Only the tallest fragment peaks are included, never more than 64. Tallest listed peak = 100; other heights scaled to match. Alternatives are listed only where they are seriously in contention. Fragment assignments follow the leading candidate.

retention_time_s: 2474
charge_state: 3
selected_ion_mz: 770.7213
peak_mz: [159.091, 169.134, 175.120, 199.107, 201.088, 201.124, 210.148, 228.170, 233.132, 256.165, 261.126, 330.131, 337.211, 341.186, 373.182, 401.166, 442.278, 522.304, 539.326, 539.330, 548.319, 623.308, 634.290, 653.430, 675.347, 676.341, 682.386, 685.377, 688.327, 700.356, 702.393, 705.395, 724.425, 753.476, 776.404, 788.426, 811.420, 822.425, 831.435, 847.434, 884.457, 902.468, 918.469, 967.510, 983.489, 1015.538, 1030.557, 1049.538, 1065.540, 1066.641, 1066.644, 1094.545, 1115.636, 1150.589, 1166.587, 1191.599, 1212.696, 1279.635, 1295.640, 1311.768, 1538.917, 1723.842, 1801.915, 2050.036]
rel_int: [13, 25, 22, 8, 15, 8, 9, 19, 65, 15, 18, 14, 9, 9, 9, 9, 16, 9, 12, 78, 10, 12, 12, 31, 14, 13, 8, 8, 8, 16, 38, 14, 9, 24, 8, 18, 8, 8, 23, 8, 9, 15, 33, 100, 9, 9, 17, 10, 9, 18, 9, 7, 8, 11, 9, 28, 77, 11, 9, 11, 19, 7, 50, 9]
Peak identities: 175.12 [y1], 233.13 [a2], 261.13 [b2], 442.28 [y4], 522.30 [y5-NH3], 539.33 [y5], 623.31 [b11++], 685.38 [y6-NH3], 702.39 [y6], 831.44 [y7], 918.47 [y8], 1015.54 [b9], 1065.54 [y9], 1166.59 [y10], 1295.64 [y11], 1723.84 [y15], 2050.04 [y18]
Proposed peptide: M(ox)IPTKPMTVETFSEYPPLGR
Certainty: 98%
Runners-up: none
Molecular formula: C104H164N24O31S2 | Error: -0.7 ppm | Cleavages seen: 11 of 19 | Protein: Elongation factor 1-alpha (LOC112292582, A9SJB4) | Neutral mass: 2309.142 Da | Residues the ladder does not order: M1-I2, P3-K5, P6-V9, P17-G19
Probably mixed in: VKVPTLIIVGTQDR, 2+, precursor 769.97. Ions: 228.17 [b2], 675.35 [y6], 788.43 [y7], 1212.70 [y11], 1311.77 [y12]

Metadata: The study examines the role of acylamino acid-releasing enzymes (AARE), proteases acting on oxidized proteins, in plant ageing in the moss Physcomitrella and in Arabidopsis. Proteomics here covers immunoprecipitations of Citrine-tagged PpAARE isoforms from Physcomitrella protonema to identify the tagged protein and its interaction partners, including other AARE isoforms. The digestion used trypsin. The spectra were recorded on Q Exactive.